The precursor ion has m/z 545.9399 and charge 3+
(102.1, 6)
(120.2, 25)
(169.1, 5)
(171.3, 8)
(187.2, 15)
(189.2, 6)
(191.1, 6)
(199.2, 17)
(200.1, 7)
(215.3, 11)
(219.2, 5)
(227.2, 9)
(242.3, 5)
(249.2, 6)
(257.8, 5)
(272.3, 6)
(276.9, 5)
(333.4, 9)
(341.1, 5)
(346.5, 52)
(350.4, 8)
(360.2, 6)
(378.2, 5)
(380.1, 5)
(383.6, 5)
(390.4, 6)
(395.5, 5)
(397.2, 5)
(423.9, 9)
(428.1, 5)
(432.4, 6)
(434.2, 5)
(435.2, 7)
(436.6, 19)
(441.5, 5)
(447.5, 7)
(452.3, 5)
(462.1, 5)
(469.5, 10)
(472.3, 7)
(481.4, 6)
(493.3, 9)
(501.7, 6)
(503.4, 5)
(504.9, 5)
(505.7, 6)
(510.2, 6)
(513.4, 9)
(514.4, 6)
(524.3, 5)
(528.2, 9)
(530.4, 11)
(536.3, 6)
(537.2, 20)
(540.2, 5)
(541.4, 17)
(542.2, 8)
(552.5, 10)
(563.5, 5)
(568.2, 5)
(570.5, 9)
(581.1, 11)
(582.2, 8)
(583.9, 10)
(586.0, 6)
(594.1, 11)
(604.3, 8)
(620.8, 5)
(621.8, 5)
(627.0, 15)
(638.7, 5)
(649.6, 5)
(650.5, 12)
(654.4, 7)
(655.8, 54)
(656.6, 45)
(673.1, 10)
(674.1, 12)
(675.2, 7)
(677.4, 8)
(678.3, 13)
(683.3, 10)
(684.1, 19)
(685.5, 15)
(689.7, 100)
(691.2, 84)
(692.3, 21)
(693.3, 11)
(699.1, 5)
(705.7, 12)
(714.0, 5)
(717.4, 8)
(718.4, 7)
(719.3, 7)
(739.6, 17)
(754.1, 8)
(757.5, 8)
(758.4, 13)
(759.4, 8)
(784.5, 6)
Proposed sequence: LQQVTFEVPTC[Carbamidomethyl]EGK
Confidence in the match: very likely
Lower-ranked matches: none close
Formula: C71H114N18O24S | Error: +0.3 ppm | Matched intensity: 24% | Protein match: Synaptoporin (Synpr, Q8BGN8)
Peak assignments: 333.4 y3, 493.3 y4, 594.1 y5, 691.2 y6, 346.5 y6^2, 242.3 b2, 469.5 b4, 570.5 b5, 717.4 b6, 423.9 b7^2, 187.2 y2-NH3, 120.2 immonium F, 692.3 y6+i

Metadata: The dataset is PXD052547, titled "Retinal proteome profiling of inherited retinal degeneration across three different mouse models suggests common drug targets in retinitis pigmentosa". The sample comes from Mus musculus. The study profiles the retinal proteome of three inherited retinal degeneration mouse models (rd10, RhoP23H/WT and Rpe65 knockout) against age- and sex-matched wild-type mice to find shared disease pathways and drug targets in retinitis pigmentosa. Cohorts were raised at two institutions and measured in three facilities with data-dependent or data-independent acquisition. The runs here are P23H heterozygous retinas from one data-dependent acquisition cohort. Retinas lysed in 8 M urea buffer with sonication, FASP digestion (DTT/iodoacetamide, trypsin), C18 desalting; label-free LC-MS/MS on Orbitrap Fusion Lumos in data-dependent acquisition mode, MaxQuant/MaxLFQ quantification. Conditions of this sample: material: retina; genotype: RhoP23H/WT heterozygous; health: retinitis pigmentosa model (autosomal dominant). Digestion of the proteins employed trypsin. Setup: Orbitrap Fusion Lumos, HCD. Low-resolution MS/MS; allow 0.5 m/z on fragment masses.